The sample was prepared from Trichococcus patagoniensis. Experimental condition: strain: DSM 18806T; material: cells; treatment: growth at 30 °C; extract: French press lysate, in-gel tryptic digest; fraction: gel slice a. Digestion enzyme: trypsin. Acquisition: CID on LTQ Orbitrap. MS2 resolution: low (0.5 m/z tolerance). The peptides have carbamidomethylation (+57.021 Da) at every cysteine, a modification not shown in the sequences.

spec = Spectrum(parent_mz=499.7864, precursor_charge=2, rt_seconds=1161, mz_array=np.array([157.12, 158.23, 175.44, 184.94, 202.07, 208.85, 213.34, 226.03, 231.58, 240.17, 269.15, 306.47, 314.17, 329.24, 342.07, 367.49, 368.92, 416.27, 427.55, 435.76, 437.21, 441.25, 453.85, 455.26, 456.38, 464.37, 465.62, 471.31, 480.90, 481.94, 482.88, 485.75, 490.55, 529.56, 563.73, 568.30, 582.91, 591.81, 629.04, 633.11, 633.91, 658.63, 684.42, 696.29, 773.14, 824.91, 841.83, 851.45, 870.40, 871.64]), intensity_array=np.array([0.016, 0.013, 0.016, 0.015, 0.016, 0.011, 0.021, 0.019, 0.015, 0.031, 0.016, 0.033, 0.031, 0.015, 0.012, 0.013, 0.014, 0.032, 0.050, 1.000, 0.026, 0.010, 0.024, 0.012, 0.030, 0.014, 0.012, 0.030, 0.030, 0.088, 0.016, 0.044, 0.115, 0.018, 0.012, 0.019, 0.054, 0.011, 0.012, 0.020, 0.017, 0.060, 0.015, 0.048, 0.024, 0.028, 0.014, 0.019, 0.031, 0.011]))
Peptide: GAPDELLKR
Chance of being right: 0.99
Elemental formula: C43H75N13O14 | Calculated mass: 997.5556 Da | Bond coverage: 4 of 8 | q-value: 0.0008 | Protein match: P-type Ca(2+) transporter (C8U37_10563, A0A2T5IMW7) | Position in protein: 443-451 | Observed mass: 997.558 Da
Fragment matches:
416.27 y3
870.40 y7
435.76 y7^2
471.31 y8^2
696.29 b7
490.55 precursor-18^2